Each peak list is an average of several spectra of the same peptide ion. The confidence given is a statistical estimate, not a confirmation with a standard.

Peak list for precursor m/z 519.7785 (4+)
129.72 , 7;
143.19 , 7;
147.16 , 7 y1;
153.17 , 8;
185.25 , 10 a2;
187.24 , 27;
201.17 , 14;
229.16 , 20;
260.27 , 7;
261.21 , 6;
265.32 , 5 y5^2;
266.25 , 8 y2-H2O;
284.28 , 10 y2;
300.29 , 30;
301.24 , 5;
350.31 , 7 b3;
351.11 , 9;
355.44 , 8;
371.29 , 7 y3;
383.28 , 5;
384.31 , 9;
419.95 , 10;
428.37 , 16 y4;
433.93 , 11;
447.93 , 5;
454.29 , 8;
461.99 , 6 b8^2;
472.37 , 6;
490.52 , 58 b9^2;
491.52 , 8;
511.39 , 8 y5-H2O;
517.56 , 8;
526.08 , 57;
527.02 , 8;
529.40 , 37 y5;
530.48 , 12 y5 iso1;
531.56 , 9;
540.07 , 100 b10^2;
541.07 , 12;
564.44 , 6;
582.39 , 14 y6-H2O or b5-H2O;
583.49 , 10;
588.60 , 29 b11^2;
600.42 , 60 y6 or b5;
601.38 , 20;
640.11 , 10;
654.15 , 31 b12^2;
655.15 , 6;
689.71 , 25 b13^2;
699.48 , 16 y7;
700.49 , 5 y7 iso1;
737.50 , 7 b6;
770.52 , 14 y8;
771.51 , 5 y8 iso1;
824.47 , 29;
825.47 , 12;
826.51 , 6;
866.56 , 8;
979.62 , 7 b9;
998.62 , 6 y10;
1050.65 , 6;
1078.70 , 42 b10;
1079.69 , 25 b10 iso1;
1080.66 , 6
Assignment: LVHHLHANGVPMAVATGSHK
P(correct): 99%
Chemical formula: C91H146N30O24S | Matched intensity: 57% | Bond coverage: 13 of 19

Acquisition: Taxonomy: Zea mays. Fragmentation was carried out by HCD. Expect fragment mass errors of up to 0.5 m/z.